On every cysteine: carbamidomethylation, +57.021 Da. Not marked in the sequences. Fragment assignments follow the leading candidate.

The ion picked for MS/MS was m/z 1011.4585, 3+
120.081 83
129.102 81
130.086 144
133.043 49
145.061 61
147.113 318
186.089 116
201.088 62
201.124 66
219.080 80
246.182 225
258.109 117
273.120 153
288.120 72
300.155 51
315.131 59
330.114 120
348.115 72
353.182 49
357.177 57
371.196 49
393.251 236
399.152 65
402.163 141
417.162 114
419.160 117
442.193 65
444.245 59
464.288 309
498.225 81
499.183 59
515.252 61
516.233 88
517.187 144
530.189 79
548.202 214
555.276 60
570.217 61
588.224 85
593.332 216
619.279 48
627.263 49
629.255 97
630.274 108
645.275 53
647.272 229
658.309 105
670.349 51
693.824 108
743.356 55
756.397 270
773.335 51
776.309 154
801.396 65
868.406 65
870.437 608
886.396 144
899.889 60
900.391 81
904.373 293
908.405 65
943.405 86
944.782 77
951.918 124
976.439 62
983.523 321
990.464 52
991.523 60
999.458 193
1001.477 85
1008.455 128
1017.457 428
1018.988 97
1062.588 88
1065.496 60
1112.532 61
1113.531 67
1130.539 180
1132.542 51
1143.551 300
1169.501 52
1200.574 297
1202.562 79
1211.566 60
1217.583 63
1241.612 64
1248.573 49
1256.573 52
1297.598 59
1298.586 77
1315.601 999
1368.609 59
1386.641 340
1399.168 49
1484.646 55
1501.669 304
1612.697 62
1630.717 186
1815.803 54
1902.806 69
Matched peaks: 147.113 -> y1 +K | 246.182 -> y2 +V | 393.251 -> y3 +F | 464.288 -> y4 +A | 593.332 -> y5 +E | 756.397 -> y6 +Y | 870.437 -> y7 +N | 983.523 -> y8 +I | 1143.551 -> y9 +C | 1200.574 -> y10 +G | 1315.601 -> y11 +N[Deamidated] | 658.309 -> y11++ | 1386.641 -> y12 +A | 693.824 -> y12++ | 1501.669 -> y13 +D | 1630.717 -> y14 +E | 1815.803 -> y16 +GQ | 908.405 -> y16++ | 1902.806 -> y17 +S | 951.918 -> y17++ | 1008.455 -> y18++ +L | 219.080 -> b2 +MS | 419.160 -> b4 +EA | 548.202 -> b5 +E | 647.272 -> b6 +V | 776.309 -> b7 +E | 904.373 -> b8 +Q | 1017.457 -> b9 +L | 1130.539 -> b10 +L | 1217.583 -> b11 +S | 129.102 -> y1-H2O | 130.086 -> y1-NH3 | 1297.598 -> y11-H2O | 1298.586 -> y11-NH3 | 1484.646 -> y13-NH3 | 1612.697 -> y14-H2O | 899.889 -> y16-NH3++ | 943.405 -> y17-NH3++ | 330.114 -> b3-H2O | 530.189 -> b5-H2O | 629.255 -> b6-H2O | 1112.532 -> b10-H2O | 1256.573 -> b12-H2O | 619.279 -> a6 | 145.061 -> internal SG | 186.089 -> internal GQ | 201.088 -> internal EA | 201.124 -> internal LS | 258.109 -> internal EQ | 273.120 -> internal SGQ | 288.120 -> internal SEA | 300.155 -> internal AEV | 315.131 -> internal GQE | 353.182 -> internal EQL-H2O | 357.177 -> internal VEQ | 371.196 -> internal EQL | 402.163 -> internal SGQE | 417.162 -> internal SEAE | 120.081 -> immonium F | 133.043 -> immonium C(cam) | 900.391 -> y16-NH3++ isotope | 1113.531 -> b10-H2O isotope
Top candidate: MSEAEVEQLLSGQEDAN[Deamidated]GCINYEAFVK 99%
Elemental formula: C128H198N32O49S2; Calculated monoisotopic mass: 3031.3427 Da; Taxon: Mus musculus

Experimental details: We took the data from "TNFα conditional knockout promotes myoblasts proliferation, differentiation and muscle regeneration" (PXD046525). Species sampled: Mus musculus. Recorded for this sample: material: primary myoblasts; genotype: floxed control (Tnf flox); time: 2 days differentiation; extract: nuclear protein fraction. Cleaved with trypsin. Recorded with HCD fragmentation (instrument: Orbitrap Exploris 480).